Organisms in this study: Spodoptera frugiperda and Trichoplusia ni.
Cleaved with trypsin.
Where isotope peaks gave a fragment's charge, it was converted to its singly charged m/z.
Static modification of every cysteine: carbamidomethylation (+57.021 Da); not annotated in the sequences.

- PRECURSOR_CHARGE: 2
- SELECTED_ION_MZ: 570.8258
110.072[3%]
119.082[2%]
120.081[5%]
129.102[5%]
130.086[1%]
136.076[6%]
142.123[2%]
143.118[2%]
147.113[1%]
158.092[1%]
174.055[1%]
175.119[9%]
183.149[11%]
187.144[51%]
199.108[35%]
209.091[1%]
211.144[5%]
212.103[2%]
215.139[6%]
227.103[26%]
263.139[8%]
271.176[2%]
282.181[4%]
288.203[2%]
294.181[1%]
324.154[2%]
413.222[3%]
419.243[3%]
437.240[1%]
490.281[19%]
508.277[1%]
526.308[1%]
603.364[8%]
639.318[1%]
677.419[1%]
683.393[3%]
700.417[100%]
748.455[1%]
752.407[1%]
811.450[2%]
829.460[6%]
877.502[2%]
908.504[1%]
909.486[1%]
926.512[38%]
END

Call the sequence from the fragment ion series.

The uncharged mass of the precursor at m/z 570.8258 (2+) is 1139.637 Da.

y series from the C-terminal end, starting value H2O + H+ (19.018):
y1 175.119: +156.101 = R
y2 288.203: +113.084 = L/I
y3 419.243: +131.040 = M
y4 490.281: +71.038 = A
y5 603.364: +113.083 = L/I
y6 700.417: +97.053 = P
y7 829.460: +129.043 = E
y8 926.512: +97.052 = P
How far from the last y ion to MH+? 214.13 = a mass that would fit L/I + T

Sequence with mass gaps: [214.13]PEPLAMLR. L stands for leucine or isoleucine, which have the same mass.

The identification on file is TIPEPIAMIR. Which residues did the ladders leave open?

- TI: calculated 214.132, observed 214.13
The peptide's calculated mass is 1139.637 Da.

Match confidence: confident, 99%
Peak assignments: {"158.092": "y1-NH3", "175.119": "y1", "183.149": "internal IP-CO", "187.144": "a2", "199.108": "internal PE-CO", "209.091": "internal PE-H2O", "211.144": "internal IP", "215.139": "b2", "227.103": "internal PE", "271.176": "y2-NH3", "282.181": "internal PIA", "288.203": "y2", "294.181": "b3-H2O", "324.154": "internal PEP", "413.222": "internal PIAM", "419.243": "y3", "437.240": "internal IPEP", "490.281": "y4", "508.277": "internal PEPIA", "526.308": "internal PIAMI", "603.364": "y5", "639.318": "internal PEPIAM", "683.393": "y6-NH3", "700.417": "y6", "811.450": "y7-H2O", "829.460": "y7", "908.504": "y8-H2O", "909.486": "y8-NH3", "926.512": "y8"}